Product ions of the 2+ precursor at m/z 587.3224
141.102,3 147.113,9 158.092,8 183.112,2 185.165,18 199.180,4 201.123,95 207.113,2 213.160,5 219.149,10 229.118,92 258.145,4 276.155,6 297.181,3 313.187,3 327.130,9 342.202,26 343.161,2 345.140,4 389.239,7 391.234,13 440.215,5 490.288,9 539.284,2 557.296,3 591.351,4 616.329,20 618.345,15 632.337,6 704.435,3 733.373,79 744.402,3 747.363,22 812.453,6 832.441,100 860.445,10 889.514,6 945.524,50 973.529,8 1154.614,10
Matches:
1) DLIVDQTIEK [uncertain]
2) DLLVDQTIEK [uncertain]
These differ only by I and L, which have the same mass.
Observed mass: 1172.630 Da
Peak annotations for the first candidate: y7 (832.441) | a2 (201.123) | b2 (229.118) | y6 (733.373) | y8 (945.524) | b3 (342.202) | internal IV-CO (185.165) | y5 (618.345) | y4 (490.288) | y1 (147.113) | internal DQT-H2O (327.130) | y3 (389.239) | y2 (276.155) | internal IV (213.160) | internal DQT (345.140) | y2-H2O (258.145) | internal VDQ (343.161)

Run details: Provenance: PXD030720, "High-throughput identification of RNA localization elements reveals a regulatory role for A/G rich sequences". The sample originates from Mus musculus. Conditions of this sample: material: RNA pull-down eluate from differentiated neuronal cell lysate; extract: desthiobiotinylated RNA affinity purification. The digestion used trypsin. Tandem mass spectra were obtained on Q Exactive HF. Fragments with a clear isotope pattern were recalculated as singly charged ions.